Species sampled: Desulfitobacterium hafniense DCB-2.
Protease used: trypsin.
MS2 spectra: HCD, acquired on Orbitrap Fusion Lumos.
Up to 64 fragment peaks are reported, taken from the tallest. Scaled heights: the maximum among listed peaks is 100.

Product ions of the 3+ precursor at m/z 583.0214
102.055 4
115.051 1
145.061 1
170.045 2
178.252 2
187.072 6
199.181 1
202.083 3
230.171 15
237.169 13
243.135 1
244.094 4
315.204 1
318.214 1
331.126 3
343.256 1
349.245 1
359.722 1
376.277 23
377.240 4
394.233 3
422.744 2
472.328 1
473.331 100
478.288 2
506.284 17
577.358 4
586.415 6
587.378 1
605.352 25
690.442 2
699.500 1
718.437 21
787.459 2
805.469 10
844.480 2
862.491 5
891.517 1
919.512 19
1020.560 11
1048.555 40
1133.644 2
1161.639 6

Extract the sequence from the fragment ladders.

Charge 3+ and m/z 583.0214 put the neutral mass of the precursor at 1746.042 Da.

The y ions, taken from the C-terminus, build up from water plus a proton (19.018):
y1 376.277: +357.259 = K(+229.16)
y2 473.331: +97.054 = P
y3 586.415: +113.084 = L/I
y4 699.500: +113.085 = L/I
From the final y ion to the whole peptide (MH+): 1047.55 = a gap, not read here

b series, read from the N-terminus, beginning at a proton (1.007):
b1 377.240: +376.233 = F with the terminal +229.16
b2 506.284: +129.044 = E
b3 605.352: +99.068 = V
b4 718.437: +113.085 = L/I
b5 805.469: +87.032 = S
b6 862.491: +57.022 = G
b7 919.512: +57.021 = G
b8 1048.555: +129.043 = E
b9 1161.639: +113.084 = L/I
Step from the final b ion to the whole peptide (MH+ - H2O): 567.40 = a gap, not read here

Sequence matched: (tmt)-FEVLSGGELLPK(tmt) (theoretical mass 1746.033 Da). These steps cannot tell L from I.

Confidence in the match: almost certain, 99%
Annotated peaks: 473.33 (y(2)); 1048.56 (b(8)); 605.35 (b(3)); 376.28 (y(1)); 718.44 (b(4)); 919.51 (b(7)); 506.28 (b(2)); 230.17 (cleaved tag); 237.17 (y(2)(2+)); 1020.56 (a(8)); 805.47 (b(5)); 1161.64 (b(9)); 586.42 (y(3)); 187.07 (internal-GE); 862.49 (b(6)); 102.06 (E immonium); 244.09 (internal-GGE); 577.36 (a(3)); 377.24 (b(1)); 202.08 (internal-SGG); 331.13 (internal-SGGE); 478.29 (a(2)); 787.46 (b(5)-18); 844.48 (b(6)-18); 690.44 (a(4)); 1133.64 (a(9)); 115.05 (internal-GG); 145.06 (internal-SG); 349.25 (a(1)); 699.50 (y(4)); 243.14 (internal-EL); 891.52 (a(7))